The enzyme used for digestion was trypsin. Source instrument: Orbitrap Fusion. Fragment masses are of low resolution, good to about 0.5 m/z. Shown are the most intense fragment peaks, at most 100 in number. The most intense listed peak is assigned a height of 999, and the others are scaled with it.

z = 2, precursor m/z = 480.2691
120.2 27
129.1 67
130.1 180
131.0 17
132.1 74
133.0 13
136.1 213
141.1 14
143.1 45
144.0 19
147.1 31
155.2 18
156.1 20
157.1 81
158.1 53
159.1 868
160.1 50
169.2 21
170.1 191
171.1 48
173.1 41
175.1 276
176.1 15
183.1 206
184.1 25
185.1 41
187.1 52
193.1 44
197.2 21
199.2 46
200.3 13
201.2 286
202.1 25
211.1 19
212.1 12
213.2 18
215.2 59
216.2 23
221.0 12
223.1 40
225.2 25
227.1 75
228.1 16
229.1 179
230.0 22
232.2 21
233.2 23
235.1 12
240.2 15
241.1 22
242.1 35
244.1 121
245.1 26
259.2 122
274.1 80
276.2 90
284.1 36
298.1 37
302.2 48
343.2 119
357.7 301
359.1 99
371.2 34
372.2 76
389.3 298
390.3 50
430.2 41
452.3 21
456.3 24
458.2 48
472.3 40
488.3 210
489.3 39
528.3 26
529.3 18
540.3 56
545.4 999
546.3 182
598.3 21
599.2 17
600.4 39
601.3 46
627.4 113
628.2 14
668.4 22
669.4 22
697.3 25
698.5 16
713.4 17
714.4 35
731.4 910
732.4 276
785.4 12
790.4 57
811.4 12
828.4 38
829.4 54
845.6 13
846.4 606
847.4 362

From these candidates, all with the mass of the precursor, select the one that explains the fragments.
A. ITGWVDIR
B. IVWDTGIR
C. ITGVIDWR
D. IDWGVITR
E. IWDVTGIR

Answer: D (IDWGVITR).

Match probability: 99%
Identified fragments:
m/z 545.4: y5+
m/z 731.4: y6+
m/z 159.1: immonium W
m/z 846.4: y7+
m/z 847.4: y7+ 13C
m/z 389.3: y3+
m/z 201.2: a2+
m/z 175.1: y1+
m/z 732.4: y6+ 13C
m/z 488.3: y4+
m/z 546.3: y5+ 13C
m/z 229.1: b2+
m/z 259.2: y2-NH3+
m/z 276.2: y2+
m/z 157.1: y1-H2O+
m/z 372.2: y3-NH3+
m/z 829.4: y7-NH3+
m/z 390.3: y3+ 13C
m/z 472.3: b4+
m/z 489.3: y4+ 13C
m/z 828.4: y7-H2O+
m/z 714.4: y6-NH3+
m/z 528.3: y5-NH3+